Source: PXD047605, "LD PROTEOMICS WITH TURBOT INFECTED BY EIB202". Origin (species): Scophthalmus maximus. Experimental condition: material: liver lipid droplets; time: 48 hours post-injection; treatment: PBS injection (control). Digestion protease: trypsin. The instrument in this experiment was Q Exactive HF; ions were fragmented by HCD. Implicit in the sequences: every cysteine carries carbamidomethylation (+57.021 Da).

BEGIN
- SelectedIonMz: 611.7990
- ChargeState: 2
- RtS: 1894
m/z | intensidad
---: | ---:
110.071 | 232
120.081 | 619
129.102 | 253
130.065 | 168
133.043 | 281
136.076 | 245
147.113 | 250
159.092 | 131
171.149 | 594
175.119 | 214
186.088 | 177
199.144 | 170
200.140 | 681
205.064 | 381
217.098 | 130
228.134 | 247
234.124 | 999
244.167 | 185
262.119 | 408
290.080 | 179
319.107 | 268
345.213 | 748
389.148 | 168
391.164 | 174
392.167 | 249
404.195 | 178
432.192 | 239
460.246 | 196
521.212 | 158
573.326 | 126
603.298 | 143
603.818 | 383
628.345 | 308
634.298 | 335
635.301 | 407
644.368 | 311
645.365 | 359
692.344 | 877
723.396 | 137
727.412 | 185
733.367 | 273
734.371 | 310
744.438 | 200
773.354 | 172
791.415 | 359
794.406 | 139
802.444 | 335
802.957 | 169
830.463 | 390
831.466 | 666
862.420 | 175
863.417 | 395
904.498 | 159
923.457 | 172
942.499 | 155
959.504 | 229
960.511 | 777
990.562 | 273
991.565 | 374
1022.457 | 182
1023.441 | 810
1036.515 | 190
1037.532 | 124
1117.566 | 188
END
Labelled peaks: 120.081 -> immonium F | 129.102 -> y1-H2O | 147.113 -> y1 | 205.064 -> b2 | 244.167 -> y2 | 319.107 -> b3 | 404.195 -> a4 | 432.192 -> b4 | 628.345 -> y6-CH4SO | 692.344 -> y6 | 727.412 -> y7-CH4SO | 791.415 -> y7 | 904.498 -> y8
Assignment: M(+15.99)GNIVPM(+15.99)GFPK
Confidence: 0.99
PTMs: oxidation on M1 and oxidation on M7
Precursor mass error: -4.2 ppm
Observed mass: 1221.583 Da
Residues the ladder does not order: M1-G2, P6-F9
Looks chimeric with: NFESVALDPTK/2 at m/z 610.81, with 262.119 -> b2 | 345.213 -> y3 | 391.164 -> b3 | 573.326 -> y5 | 830.463 -> y8 | 959.504 -> y9